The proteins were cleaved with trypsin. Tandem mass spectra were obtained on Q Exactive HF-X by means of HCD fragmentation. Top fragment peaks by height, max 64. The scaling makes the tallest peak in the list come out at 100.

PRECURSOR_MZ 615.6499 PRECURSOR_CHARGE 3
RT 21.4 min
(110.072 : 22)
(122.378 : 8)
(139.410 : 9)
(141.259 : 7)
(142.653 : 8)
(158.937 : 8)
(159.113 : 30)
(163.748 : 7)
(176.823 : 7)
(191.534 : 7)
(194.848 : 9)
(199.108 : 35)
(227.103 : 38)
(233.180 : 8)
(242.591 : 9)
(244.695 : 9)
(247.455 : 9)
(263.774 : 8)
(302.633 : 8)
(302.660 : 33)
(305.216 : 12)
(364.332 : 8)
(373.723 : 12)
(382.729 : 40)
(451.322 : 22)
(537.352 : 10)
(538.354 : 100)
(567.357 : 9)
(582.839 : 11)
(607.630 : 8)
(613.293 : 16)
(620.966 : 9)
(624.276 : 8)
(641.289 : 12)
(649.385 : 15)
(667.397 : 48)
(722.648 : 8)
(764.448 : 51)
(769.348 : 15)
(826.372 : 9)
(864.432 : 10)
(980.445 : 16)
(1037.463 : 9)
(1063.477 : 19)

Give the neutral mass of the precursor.
Mass (neutral) 1843.928 Da, computed as (m/z − 1.00728) × 3.

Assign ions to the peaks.
451.322  y1 +K[TMTpro]
538.354  y2 +S
667.397  y3 +E
764.448  y4 +P
382.729  y4^2
641.289  b6
769.348  b7 +Q
826.372  b8 +G
980.445  b10 +PG
649.385  y3-H2O
373.723  y4-H2O^2
864.432  y14-H2O^2
1063.477  b11-H2O
159.113  a2
613.293  a6
199.108  internal-TP
227.103  internal-PE
110.072  imm. H
305.216  cleaved tag

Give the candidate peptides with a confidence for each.
VSSETHQGPGTPESK[TMTpro]
Confidence in the match: near certain, 99%
Other possibilities: none

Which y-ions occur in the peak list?
y1, y2, y3 and y4.

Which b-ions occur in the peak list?
b6, b7, b8 and b10.